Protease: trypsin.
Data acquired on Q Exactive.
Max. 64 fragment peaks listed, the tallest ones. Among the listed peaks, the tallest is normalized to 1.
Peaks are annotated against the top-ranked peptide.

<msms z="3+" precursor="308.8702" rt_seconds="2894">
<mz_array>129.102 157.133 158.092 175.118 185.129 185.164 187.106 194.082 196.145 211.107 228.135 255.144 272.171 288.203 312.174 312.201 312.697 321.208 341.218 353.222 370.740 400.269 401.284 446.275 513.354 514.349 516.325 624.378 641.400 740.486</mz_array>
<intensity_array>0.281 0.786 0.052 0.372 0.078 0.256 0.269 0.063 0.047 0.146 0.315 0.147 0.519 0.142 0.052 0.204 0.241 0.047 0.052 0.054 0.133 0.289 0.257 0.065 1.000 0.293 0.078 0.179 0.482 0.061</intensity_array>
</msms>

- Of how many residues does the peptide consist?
  Residue count: 8.

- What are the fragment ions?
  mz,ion
175.118,y1
272.171,y2
400.269,y3
513.354,y4
641.400,y5
321.208,y5(2+)
740.486,y6
370.740,y6(2+)
185.129,b2
158.092,y1-NH3
255.144,y2-NH3
624.378,y5-NH3
312.697,y5-NH3(2+)
157.133,a2
228.135,int(VQ)
341.218,int(IVQ)

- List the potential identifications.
  AIVQLKPR
Confidence: 0.99

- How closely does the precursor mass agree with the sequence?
  Expected m/z 308.8712; deviation -3.1 ppm.

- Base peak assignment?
  The ion observed at m/z 513.354 is y4. It represents the last 4 residues (LKPR), charge 1+.